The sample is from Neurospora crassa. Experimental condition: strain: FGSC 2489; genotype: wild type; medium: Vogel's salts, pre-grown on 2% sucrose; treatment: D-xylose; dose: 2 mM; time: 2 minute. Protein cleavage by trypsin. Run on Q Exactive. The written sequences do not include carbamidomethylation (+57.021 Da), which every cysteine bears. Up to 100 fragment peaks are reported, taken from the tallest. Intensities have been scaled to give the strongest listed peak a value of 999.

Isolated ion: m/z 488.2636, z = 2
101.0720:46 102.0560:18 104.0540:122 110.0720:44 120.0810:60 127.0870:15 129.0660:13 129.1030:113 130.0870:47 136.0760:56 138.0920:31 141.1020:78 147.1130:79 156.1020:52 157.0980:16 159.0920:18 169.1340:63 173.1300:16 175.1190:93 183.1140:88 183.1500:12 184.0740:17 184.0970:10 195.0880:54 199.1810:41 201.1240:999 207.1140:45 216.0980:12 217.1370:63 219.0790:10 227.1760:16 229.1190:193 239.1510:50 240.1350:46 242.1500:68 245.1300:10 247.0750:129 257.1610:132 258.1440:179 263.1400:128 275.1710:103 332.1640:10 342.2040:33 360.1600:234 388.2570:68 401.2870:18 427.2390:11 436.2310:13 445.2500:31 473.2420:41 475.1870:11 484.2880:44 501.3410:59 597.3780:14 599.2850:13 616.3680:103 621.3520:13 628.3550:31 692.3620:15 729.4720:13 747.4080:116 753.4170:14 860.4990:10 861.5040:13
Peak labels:
m/z 147.1130: y1 +K
m/z 275.1710: y2 +Q
m/z 388.2570: y3 +I
m/z 501.3410: y4 +L
m/z 616.3680: y5 +D
m/z 747.4080: y6 +M
m/z 860.4990: y7 +L
m/z 229.1190: b2 +DL
m/z 360.1600: b3 +M
m/z 475.1870: b4 +D
m/z 129.1030: y1-18
m/z 130.0870: y1-17
m/z 257.1610: y2-18
m/z 258.1440: y2-17
m/z 201.1240: a2
m/z 332.1640: a3
m/z 199.1810: internal-LI-28
m/z 219.0790: internal-MD-28
m/z 227.1760: internal-LI
m/z 242.1500: internal-IQ
m/z 247.0750: internal-MD
m/z 342.2040: internal-DLI
m/z 473.2420: internal-LMDL
m/z 101.0720: immonium Q
m/z 104.0540: immonium M
Candidate: DLMDLIQK [confident, 99%]
PTMs: none | Theoretical neutral mass: 974.5107 Da | Precursor error: +2.0 ppm | Cleavages seen: 7 of 7 | Source protein: RanBD1 domain-containing protein (NCU16888, V5IPH6) | Position in protein: 496-503